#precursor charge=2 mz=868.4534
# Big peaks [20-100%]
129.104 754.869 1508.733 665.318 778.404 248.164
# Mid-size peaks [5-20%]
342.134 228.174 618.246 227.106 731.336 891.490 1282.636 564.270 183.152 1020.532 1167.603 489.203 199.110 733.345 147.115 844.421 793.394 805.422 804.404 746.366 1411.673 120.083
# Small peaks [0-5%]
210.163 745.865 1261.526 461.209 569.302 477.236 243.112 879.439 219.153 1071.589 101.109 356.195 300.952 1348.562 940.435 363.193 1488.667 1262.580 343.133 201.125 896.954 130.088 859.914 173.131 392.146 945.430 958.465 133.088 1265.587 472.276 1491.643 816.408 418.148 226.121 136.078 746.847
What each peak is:
147.115,y1
248.164,y2
363.193,y3
477.236,y4
564.270,y5
665.318,y6
778.404,y7
891.490,y8
1020.532,y9
1167.603,y10
1282.636,y11
1411.673,y12
1508.733,y13
754.869,y13^2
804.404,y14^2
228.174,b2
569.302,b5
1071.589,b9
129.104,y1-18
130.088,y1-17
745.865,y13-18^2
210.163,b2-18
101.109,a1
199.110,int(PE-28)
227.106,int(PE)
342.134,int(PED)
489.203,int(PEDF)
618.246,int(PEDFE)
731.336,int(PEDFEI)
120.083,immonium F
746.366,y13-18^2 M+1
Likeliest peptide: KVPEDFEIITSNDTK
P(correct): 99%
Calculated mass: 1734.8676 Da
Error: +14.2 ppm
Precursor neutral mass: 1734.892 Da
Residues whose order the peaks leave open: none

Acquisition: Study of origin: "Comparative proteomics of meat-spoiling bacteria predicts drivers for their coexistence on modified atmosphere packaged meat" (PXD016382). Enzymatic digestion was performed using trypsin. Instrument = Q Exactive HF-X; fragmentation = HCD.